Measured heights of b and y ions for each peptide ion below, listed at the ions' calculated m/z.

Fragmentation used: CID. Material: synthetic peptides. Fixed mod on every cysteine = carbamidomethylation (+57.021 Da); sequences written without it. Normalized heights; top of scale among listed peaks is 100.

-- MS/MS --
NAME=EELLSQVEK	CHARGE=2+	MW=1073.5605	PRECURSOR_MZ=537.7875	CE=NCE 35
# m/z (Th), Intensity, label
252.145, 1, y4^2
259.092, 3, b2
276.155, 4, y2
352.203, 1, y6^2
372.177, 3, b3
375.224, 5, y3
408.745, 8, y7^2
473.266, 1, y8^2
485.261, 3, b4
503.282, 13, y4
572.293, 3, b5
590.314, 100, y5
700.351, 1, b6
703.398, 18, y6
799.420, 1, b7
816.483, 10, y7
928.462, 1, b8
945.525, 1, y8

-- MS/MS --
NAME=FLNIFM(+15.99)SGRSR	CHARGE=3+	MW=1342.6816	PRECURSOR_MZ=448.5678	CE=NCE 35
# m/z (Th), Intensity, label
175.119, 1, y1
238.140, 1, y4^2
261.160, 11, b2
262.151, 2, y2
281.656, 1, y5^2
355.174, 1, y6^2
375.203, 5, b3
418.252, 1, y3
428.708, 13, y7^2
475.274, 1, y4
485.250, 7, y8^2
488.287, 2, b4
542.272, 100, y9^2
562.306, 1, y5
585.292, 1, b10^2
598.814, 7, y10^2
635.355, 1, b5
782.391, 1, b6
869.423, 1, b7
926.444, 1, b8

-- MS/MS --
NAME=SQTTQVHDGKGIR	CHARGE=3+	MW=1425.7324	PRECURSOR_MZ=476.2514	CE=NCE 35
# m/z (Th), Intensity, label
173.116, 1, y3^2
175.119, 1, y1
216.098, 8, b2
237.163, 1, y4^2
265.674, 4, y5^2
288.203, 1, y2
317.146, 1, b3
323.188, 2, y6^2
345.224, 2, y3
391.693, 3, b7^2
391.717, 3, y7^2
418.193, 1, b4
441.251, 7, y8^2
449.207, 1, b8^2
505.281, 2, y9^2
530.341, 1, y5
541.765, 1, b10^2
555.804, 14, y10^2
570.276, 1, b11^2
606.328, 100, y11^2
626.818, 1, b12^2
645.320, 1, b6
645.368, 1, y6
670.357, 1, y12^2
782.379, 1, b7
782.427, 1, y7
881.495, 1, y8
897.406, 1, b8
1009.554, 1, y9

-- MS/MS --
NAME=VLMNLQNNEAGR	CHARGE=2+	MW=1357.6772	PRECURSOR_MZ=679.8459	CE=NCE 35
# m/z (Th), Intensity, label
213.160, 6, b2
232.140, 12, y2
303.178, 19, y3
344.200, 4, b3
394.686, 1, y7^2
432.220, 15, y4
451.228, 4, y8^2
458.243, 9, b4
508.249, 6, y9^2
546.263, 23, y5
571.327, 25, b5
573.770, 99, y10^2
630.312, 15, y11^2
660.306, 61, y6
699.386, 9, b6
788.365, 100, y7
813.429, 6, b7
901.449, 33, y8
927.472, 3, b8
1015.492, 47, y9
1056.514, 9, b9
1127.551, 9, b10
1146.532, 25, y10
1184.573, 3, b11
1259.616, 1, y11

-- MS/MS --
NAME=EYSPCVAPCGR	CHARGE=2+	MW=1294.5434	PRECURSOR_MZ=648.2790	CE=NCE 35
# m/z (Th), Intensity, label
232.140, 1, y2
293.113, 3, b2
330.168, 1, y6^2
380.145, 7, b3
392.171, 1, y3
410.184, 1, y7^2
458.710, 100, y8^2
477.198, 1, b4
489.224, 88, y4
502.226, 35, y9^2
560.261, 86, y5
583.758, 1, y10^2
637.229, 1, b5
659.329, 9, y6
736.297, 15, b6
807.334, 22, b7
819.360, 3, y7
904.387, 1, b8
916.413, 40, y8
1003.445, 12, y9
1064.418, 1, b9
1121.439, 1, b10

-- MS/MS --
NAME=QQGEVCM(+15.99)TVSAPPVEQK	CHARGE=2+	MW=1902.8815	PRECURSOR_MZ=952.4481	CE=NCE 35
# m/z (Th), Intensity, label
275.171, 1, y2
314.146, 1, b3
404.214, 3, y3
428.232, 1, y8^2
443.188, 1, b4
503.282, 1, y4
528.290, 1, y10^2
542.257, 1, b5
600.335, 3, y5
681.823, 1, y12^2
697.388, 100, y6
702.288, 1, b6
731.357, 1, y13^2
768.425, 12, y7
795.879, 1, y14^2
824.389, 2, y15^2
849.323, 1, b7
855.457, 30, y8
888.419, 1, y16^2
954.525, 1, y9
1049.439, 6, b9
1055.573, 5, y10
1136.471, 3, b10
1202.609, 4, y11
1207.508, 19, b11
1304.561, 1, b12
1362.639, 9, y12
1401.614, 1, b13
1461.708, 3, y13
1500.682, 3, b14
1590.750, 1, y14
1629.725, 2, b15
1647.772, 3, y15
1757.783, 1, b16
1775.830, 1, y16

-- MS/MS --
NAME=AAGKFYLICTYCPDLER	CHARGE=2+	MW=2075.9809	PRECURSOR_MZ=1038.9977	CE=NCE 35
# m/z (Th), Intensity, label
304.162, 1, y2
328.198, 2, b4
417.246, 13, y3
475.266, 11, b5
512.768, 2, b9^2
527.237, 1, y8^2
532.273, 4, y4
563.292, 2, b10^2
607.252, 6, y9^2
629.325, 26, y5
638.330, 9, b6
720.336, 2, y11^2
724.839, 6, b12^2
751.414, 22, b7
773.365, 4, b13^2
789.356, 33, y6
830.879, 3, b14^2
864.498, 49, b8
875.402, 2, y13^2
887.421, 9, b15^2
939.450, 5, y14^2
952.419, 29, y7
967.961, 5, y15^2
1003.479, 18, y16^2
1024.528, 12, b9
1053.467, 26, y8
1125.576, 15, b10
1213.498, 100, y9
1288.639, 20, b11
1326.582, 50, y10
1439.666, 34, y11
1448.670, 21, b12
1602.729, 30, y12
1660.750, 9, b14
1749.797, 18, y13
1773.834, 3, b15
1877.892, 1, y14
1902.876, 5, b16

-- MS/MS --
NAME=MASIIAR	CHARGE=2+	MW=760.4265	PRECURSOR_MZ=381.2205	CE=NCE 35
# m/z (Th), Intensity, label
175.119, 26, y1
203.085, 36, b2
236.666, 1, y4^2
246.156, 7, y2
280.182, 5, y5^2
290.117, 6, b3
315.700, 1, y6^2
359.240, 28, y3
403.201, 4, b4
472.324, 12, y4
516.285, 4, b5
559.356, 100, y5
587.322, 1, b6
630.393, 24, y6